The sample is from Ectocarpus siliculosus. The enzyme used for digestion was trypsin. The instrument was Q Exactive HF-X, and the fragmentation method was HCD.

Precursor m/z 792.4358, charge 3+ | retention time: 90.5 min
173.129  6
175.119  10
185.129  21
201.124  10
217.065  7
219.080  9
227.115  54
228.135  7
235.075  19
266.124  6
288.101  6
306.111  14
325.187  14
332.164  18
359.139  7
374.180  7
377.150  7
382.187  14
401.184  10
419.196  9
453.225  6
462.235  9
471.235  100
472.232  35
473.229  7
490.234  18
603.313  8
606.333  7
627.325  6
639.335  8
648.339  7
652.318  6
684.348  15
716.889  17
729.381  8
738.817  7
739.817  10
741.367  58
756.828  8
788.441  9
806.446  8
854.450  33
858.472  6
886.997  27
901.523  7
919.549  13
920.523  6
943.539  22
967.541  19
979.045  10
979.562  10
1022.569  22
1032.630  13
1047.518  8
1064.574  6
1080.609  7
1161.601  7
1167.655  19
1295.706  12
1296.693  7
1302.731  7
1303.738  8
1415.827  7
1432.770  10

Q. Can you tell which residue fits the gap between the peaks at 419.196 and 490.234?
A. Gap of 71.038 observed, consistent with residue mass 71.037 for alanine (A).

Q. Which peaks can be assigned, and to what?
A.
- 173.129: int(SL-CO)
- 185.129: b2
- 201.124: int(SL)
- 217.065: int(M(ox)S-H2O)
- 219.080: int(AM(ox))
- 227.115: y2
- 228.135: int(IGG)
- 235.075: int(M(ox)S)
- 266.124: int(HQ)
- 288.101: int(AM(ox)S-H2O)
- 306.111: int(AM(ox)S)
- 332.164: b3
- 374.180: y3
- 377.150: int(AM(ox)SA)
- 382.187: int(PFH)
- 401.184: b4-H2O
- 419.196: b4
- 453.225: y4-H2O
- 462.235: a5
- 471.235: y4
- 490.234: b5
- 603.313: b6
- 627.325: y6
- 639.335: b13-H2O^2+
- 648.339: b13^2+
- 684.348: y7
- 716.889: y14^2+
- 741.367: y8
- 854.450: y9
- 858.472: y17^2+
- 886.997: y18^2+
- 943.539: b10
- 967.541: y10
- 979.045: y20^2+
- 1022.569: y21^2+
- 1080.609: y11
- 1167.655: y12
- 1295.706: y13
- 1432.770: y14

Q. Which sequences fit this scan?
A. LAM(ox)SAIGGLIHQSLLLGGGVPFHA - 0.99

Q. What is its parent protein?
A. Light harvesting complex protein (LHCP4, D8LCR7), residues 211 to 234.